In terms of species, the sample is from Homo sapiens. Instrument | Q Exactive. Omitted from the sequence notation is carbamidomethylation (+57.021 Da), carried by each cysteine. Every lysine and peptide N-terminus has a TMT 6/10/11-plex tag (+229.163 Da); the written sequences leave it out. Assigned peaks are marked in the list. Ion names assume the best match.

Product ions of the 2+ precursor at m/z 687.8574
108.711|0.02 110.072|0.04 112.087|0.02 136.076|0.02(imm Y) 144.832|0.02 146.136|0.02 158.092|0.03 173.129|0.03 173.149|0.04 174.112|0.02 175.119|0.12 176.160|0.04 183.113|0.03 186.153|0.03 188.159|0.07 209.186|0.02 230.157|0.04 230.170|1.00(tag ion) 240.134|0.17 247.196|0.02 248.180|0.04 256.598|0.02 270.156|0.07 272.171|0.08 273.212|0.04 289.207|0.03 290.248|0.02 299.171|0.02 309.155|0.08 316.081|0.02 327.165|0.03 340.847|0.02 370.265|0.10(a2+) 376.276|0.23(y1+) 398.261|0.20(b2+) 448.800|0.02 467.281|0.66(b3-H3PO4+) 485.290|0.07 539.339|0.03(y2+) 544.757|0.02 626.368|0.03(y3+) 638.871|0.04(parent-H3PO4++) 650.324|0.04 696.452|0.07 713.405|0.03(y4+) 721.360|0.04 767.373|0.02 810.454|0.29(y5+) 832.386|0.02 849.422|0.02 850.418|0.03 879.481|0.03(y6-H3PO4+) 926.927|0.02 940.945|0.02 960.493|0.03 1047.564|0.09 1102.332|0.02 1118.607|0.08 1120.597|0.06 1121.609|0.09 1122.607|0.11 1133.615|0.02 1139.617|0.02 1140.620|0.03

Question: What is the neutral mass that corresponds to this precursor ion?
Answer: Using (m/z − 1.00728) × 2, the mass is 1373.700 Da.

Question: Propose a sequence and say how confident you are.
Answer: PAS[Phospho]PSSYK 99%